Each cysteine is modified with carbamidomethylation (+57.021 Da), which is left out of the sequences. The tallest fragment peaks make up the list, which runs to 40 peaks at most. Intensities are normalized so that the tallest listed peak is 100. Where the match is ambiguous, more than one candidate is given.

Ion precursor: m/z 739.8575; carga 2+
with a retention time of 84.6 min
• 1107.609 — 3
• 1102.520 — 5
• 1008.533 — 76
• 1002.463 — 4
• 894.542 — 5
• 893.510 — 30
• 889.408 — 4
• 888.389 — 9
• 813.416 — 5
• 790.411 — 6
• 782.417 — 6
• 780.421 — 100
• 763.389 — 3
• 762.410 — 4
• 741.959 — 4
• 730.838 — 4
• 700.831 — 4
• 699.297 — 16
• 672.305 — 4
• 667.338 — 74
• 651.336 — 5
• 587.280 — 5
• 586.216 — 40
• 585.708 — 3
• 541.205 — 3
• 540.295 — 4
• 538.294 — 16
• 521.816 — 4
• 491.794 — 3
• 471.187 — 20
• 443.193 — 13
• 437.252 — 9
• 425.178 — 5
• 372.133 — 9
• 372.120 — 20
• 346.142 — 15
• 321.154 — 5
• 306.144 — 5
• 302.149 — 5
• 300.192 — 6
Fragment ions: 321.154 -> y2-NH3, 346.142 -> internal MVD, 372.120 -> b3, 437.252 -> y3, 443.193 -> a4, 471.187 -> b4, 538.294 -> y4, 586.216 -> b5, 667.338 -> y5, 699.297 -> b6, 762.410 -> y6-H2O, 763.389 -> y6-NH3, 780.421 -> y6, 893.510 -> y7, 1008.533 -> y8, 1107.609 -> y9
Proposed sequence: [-17.0265]-QEMVDIIETVYR (confidence 99%)
Elemental formula: C65H103N15O22S | Bond coverage: 7 of 11 | Protein: Thioredoxin-like protein 4A (TXNL4A, P83876) | Position in protein: 110-121

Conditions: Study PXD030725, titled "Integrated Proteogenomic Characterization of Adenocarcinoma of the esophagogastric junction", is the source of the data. Derived from Homo sapiens. Conditions of this sample: material: esophagogastric junction tissue. Proteins were cut into peptides with trypsin. Run on autoflex.